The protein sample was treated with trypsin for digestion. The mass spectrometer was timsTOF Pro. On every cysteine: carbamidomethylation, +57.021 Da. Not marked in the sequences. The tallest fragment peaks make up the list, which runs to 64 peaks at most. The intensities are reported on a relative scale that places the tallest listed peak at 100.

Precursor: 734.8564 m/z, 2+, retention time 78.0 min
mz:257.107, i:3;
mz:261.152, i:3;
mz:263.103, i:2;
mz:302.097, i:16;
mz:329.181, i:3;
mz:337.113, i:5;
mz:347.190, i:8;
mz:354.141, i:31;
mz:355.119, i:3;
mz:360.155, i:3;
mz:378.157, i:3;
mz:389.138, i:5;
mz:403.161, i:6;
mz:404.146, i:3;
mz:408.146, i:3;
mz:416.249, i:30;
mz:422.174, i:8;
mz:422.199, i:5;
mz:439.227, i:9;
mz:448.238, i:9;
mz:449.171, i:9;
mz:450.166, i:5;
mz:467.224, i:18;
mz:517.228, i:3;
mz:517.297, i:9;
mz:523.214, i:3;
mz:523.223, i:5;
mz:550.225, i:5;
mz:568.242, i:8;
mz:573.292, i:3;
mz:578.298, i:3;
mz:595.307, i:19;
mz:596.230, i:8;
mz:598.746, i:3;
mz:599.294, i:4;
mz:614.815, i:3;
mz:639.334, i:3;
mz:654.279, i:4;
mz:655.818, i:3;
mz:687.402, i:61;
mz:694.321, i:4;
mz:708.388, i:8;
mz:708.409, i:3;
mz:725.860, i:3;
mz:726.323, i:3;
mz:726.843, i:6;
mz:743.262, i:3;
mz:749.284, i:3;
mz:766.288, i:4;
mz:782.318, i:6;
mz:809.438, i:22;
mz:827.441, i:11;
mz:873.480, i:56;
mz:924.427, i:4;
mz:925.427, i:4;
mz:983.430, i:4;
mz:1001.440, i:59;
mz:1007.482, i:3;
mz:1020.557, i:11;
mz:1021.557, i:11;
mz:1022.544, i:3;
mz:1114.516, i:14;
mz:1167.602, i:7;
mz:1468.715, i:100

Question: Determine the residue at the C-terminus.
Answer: That is lysine (K).

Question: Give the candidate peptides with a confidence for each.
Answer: GEDFFWGLTPTAK
Posterior probability: 0.99

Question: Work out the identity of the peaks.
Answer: 1468.715 is prec, 687.402 is y7, 873.480 is y8, 416.249 is y4, 302.097 is b3, 1021.557 is y9 isotope, 1020.557 is y9, 449.171 is b4, 517.297 is y5, 568.242 is a5, 596.230 is b5, 1167.602 is y10, 782.318 is b6, 725.860 is prec-H2O 2+

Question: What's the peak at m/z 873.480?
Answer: mz=873.480; ion=y8; description=the last 8 residues (WGLTPTAK), charge 1+

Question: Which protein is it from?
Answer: Alpha-1,3-mannosyl-glycoprotein 4-beta-N-acetylglucosaminyltransferase B (LOC106604694, A0ABM3ESN4, Salmo salar), residues 367 to 379 (other genes whose proteins hold it: 1).

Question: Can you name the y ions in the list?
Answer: y4, y5, y7, y8, y9 and y10.